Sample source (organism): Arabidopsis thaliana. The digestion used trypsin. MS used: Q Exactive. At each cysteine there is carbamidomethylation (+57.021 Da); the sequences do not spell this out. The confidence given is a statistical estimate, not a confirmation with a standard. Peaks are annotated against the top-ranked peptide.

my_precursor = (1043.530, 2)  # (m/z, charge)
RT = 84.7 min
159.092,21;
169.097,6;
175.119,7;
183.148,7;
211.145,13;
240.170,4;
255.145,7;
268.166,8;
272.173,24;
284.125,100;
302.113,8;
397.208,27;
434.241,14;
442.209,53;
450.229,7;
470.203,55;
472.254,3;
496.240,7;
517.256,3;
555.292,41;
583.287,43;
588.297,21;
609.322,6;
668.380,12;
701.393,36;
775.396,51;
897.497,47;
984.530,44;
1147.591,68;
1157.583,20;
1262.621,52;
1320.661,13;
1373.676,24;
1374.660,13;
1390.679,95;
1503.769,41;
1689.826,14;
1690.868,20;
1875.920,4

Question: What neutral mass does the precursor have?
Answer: Computed: 2085.045 Da. Method: (m/z − 1.00728) × 2.

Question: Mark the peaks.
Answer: 175.12: y1 +R | 272.17: y2 +P | 517.26: y4 +MN | 588.30: y5 +A | 897.50: y8 +PVL | 984.53: y9 +S | 1147.59: y10 +Y | 1262.62: y11 +D | 1390.68: y12 +Q | 1503.77: y13 +I | 1689.83: y14 +W | 1875.92: y16 +AD | 211.15: b2 +IP | 397.21: b4 +AD | 583.29: b5 +W | 255.15: y2-NH3 | 183.15: a2 | 555.29: a5 | 169.10: internal-PA | 284.13: internal-PAD | 302.11: internal-DW | 470.20: internal-PADW | 159.09: imm(W)

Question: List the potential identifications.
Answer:
#1 IPADWIQDYSPVLAMNPR [strong, 90%]

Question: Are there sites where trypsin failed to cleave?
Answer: No missed cleavages.

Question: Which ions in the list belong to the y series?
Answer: y1, y2, y4, y5, y8, y9, y10, y11, y12, y13, y14 and y16.

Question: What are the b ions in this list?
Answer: b2, b4 and b5.